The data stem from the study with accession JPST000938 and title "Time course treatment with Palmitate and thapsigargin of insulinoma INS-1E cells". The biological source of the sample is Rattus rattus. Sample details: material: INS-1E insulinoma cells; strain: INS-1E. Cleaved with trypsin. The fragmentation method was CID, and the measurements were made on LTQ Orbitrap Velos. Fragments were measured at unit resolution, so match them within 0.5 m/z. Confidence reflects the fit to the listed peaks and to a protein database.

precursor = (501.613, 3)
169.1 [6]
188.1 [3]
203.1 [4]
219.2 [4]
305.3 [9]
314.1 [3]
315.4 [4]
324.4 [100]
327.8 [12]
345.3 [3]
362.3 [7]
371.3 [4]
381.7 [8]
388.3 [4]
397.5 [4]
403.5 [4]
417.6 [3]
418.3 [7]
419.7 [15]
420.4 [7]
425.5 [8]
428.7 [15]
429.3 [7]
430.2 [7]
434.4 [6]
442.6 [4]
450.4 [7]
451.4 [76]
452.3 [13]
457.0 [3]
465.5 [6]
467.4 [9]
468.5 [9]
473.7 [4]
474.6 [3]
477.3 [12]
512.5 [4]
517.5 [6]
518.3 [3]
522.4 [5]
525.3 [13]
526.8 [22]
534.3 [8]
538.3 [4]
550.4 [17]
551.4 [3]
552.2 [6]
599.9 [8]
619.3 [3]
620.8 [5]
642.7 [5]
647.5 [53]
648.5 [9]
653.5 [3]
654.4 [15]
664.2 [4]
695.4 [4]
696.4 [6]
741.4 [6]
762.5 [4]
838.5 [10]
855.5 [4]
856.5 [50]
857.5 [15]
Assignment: [+304.2054]-GYESDPVK[+304.2054]
How sure: almost certain, 99%
PTMs: an iTRAQ 8-plex tag on the N-terminus and an iTRAQ 8-plex tag on K8
Elemental formula: C53[13C]14H107N15[15N]2O21
Calculated mass: 1501.8238 Da
From protein: DNA topoisomerase 2 (Top2b, A0A8I5Y7L4)
Location: 1090-1097
Residues the ladder does not order: G1-Y2
Labelled peaks:
ion	m/z
y3++	324.4
b3++	327.8
b4++	371.3
y4++	381.7
b5-H2O++	419.7
y5++	425.5
b5++	428.7
y1	451.4
y1 iso1	452.3
b6-H2O++	468.5
b6++	477.3
b2	525.3
b7++	526.8
y2	550.4
y2 iso1	551.4
y3	647.5
y3 iso1	648.5
b3	654.4
b4	741.4
y4	762.5
b5-H2O	838.5
b5	856.5
b5 iso1	857.5